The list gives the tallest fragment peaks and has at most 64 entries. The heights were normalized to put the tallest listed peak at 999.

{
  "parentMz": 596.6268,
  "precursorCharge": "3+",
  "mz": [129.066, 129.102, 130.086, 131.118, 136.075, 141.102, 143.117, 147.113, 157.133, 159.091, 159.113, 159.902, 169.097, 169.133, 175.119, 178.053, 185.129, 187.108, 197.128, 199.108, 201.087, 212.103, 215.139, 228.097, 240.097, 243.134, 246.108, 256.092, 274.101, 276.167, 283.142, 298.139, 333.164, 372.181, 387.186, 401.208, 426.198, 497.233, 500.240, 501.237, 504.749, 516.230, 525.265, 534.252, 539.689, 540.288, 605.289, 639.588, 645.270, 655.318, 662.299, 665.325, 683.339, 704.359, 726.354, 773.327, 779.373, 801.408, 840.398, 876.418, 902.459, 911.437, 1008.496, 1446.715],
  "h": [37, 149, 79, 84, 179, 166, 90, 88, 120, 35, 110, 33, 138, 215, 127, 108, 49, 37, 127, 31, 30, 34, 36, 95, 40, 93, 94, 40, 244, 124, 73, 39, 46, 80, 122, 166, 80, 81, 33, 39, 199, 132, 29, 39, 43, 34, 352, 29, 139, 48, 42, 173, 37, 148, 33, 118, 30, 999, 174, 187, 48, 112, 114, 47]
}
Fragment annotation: 175.119 -> y1 | 276.167 -> y2 | 534.252 -> y4 | 605.289 -> y5 | 704.359 -> y6 | 801.408 -> y7 | 401.208 -> y7++ | 902.459 -> y8 | 274.101 -> b2 | 387.186 -> b3 | 516.230 -> b4 | 645.270 -> b5 | 773.327 -> b6 | 256.092 -> b2-H2O | 246.108 -> a2 | 169.133 -> int(PV-CO) | 197.128 -> int(PV) | 199.108 -> int(TP) | 201.087 -> int(AE) | 215.139 -> int(LT) | 243.134 -> int(EL)
First choice: (cam)-SELEEQLTPVAEETR [0.70]; alternatively something else [0.30]
Observed mass: 1786.859 Da

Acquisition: Derived from Homo sapiens. Peptides were produced with trypsin as the protease. Analysis was carried out on Q Exactive. These are deconvoluted peaks, so an ion of higher charge, the precursor included, can appear at its 1+ m/z.